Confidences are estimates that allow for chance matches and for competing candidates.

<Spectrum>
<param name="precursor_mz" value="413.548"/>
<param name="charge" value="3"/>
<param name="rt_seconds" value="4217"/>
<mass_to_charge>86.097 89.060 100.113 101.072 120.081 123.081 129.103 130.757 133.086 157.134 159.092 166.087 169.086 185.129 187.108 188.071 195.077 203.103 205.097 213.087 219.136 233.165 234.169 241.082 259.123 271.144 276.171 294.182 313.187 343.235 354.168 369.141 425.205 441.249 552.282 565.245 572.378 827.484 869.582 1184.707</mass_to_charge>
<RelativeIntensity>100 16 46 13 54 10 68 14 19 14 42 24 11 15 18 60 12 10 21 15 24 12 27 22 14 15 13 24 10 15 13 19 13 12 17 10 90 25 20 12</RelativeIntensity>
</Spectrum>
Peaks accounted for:
205.10,y1
343.24,a3
86.10,imm L/I
120.08,imm F
159.09,imm W
Possible peptides:
1) KELLFHHEW, probability 60%
2) something unlisted, probability 40%
Measured neutral mass: 1237.622 Da

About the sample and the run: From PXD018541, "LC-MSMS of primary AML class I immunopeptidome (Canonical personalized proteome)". Sample origin: Homo sapiens. The sample: material: xenograft tumor from NSG mouse; clinical group: acute myeloid leukemia; extract: MHC class I peptides. Sample preparation did not include digestion with a protease. For these measurements the instrument was Q Exactive HF.